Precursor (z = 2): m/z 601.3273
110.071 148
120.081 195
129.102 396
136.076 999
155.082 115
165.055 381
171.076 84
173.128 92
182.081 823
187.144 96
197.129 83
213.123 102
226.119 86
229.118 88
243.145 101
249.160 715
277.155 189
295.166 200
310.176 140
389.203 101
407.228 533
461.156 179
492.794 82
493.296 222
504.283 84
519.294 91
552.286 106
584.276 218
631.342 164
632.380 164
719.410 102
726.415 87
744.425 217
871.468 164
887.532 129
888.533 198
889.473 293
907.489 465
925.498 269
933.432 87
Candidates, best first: {"YINKISSTLY": "99%"}
Modifications: none
Chemical formula: C56H88N12O17
Monoisotopic mass: 1200.6390 Da
Matched intensity: 50%
From protein: Dolichyl-diphosphooligosaccharide--protein glycosyltransferase subunit KCP2 (KRTCAP2, Q8N6L1)
Species: Homo sapiens
Precursor neutral mass: 1200.640 Da
Order not fixed by the main ion series: Y1-I2, N3-K4, S7-T8
Ions assigned:
immonium Y: 136.08
y1: 182.08
internal NK: 243.15
a2: 249.16
b2: 277.16
y2: 295.17
internal ISST: 389.20
b4: 519.29
b5: 632.38
b6: 719.41
b8-H2O: 889.47
b8: 907.49
y8: 925.50

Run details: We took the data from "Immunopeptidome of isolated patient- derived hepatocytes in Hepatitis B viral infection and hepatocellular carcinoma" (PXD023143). Sample: Homo sapiens. Sample details: extract: HLA-I bound peptides (immunoprecipitation). These are peptides measured without any protease digest. How were the spectra acquired? On Orbitrap Fusion Lumos, using HCD.